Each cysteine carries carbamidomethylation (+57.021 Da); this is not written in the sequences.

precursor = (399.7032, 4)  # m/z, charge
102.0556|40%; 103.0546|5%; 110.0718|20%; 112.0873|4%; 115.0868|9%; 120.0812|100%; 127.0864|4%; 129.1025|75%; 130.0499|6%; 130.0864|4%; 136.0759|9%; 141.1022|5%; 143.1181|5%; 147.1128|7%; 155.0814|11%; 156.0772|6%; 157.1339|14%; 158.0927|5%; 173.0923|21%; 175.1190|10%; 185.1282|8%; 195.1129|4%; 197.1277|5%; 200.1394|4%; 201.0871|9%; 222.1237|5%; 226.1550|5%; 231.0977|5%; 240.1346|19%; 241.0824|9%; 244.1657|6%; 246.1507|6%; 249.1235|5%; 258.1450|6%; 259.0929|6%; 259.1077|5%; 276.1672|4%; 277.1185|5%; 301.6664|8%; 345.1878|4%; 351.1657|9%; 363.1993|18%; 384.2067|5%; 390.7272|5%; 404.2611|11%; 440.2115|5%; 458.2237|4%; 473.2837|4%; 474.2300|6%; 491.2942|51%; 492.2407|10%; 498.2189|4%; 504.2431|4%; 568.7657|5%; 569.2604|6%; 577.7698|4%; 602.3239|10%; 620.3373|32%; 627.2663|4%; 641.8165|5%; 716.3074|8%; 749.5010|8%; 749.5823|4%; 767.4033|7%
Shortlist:
1. LAEKEEEFESTRK (weak, 50%)
2. IAEKEEEFESTRK (weak, 50%)
Peaks accounted for, taking the likeliest candidate:
| m/z | ion |
|---|---|
| 120.0812 | F immonium |
| 129.1025 | y1-H2O |
| 491.2942 | y4 |
| 102.0556 | E immonium |
| 620.3373 | y5 |
| 173.0923 | internal AE-CO |
| 240.1346 | internal EK-H2O |
| 157.1339 | a2 |
| 404.2611 | y3 |
| 602.3239 | y5-H2O |
| 241.0824 | internal EE-H2O |
| 201.0871 | internal AE |
| 301.6664 | y5-H2O 2+ |
| 185.1282 | b2 |
| 767.4033 | y6 |
| 147.1128 | y1 |
| 474.2300 | internal ESTR |
| 259.0929 | internal EE |
| 258.1450 | internal EK |
| 569.2604 | y9-NH3 2+ |
| 246.1507 | y4 2+ |
| 249.1235 | internal EF-CO |
| 384.2067 | y6 2+ |
| 440.2115 | y7-NH3 2+ |
| 277.1185 | internal EF |
| 231.0977 | internal EE-CO |
| 568.7657 | y9-H2O 2+ |
| 259.1077 | internal EF-H2O |
| 641.8165 | y10 2+ |
| 345.1878 | internal STR |
| 504.2431 | y8-H2O 2+ |
| 130.0864 | y1-NH3 |
| 473.2837 | y4-H2O |
| 112.0873 | R-NH3 immonium |
| 577.7698 | y9 2+ |
| 458.2237 | internal AEKE |

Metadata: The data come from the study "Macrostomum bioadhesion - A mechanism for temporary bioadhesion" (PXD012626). Source species: Macrostomum lignano. The enzyme used for digestion was trypsin. Mass spectrometer Q Exactive, fragmentation HCD.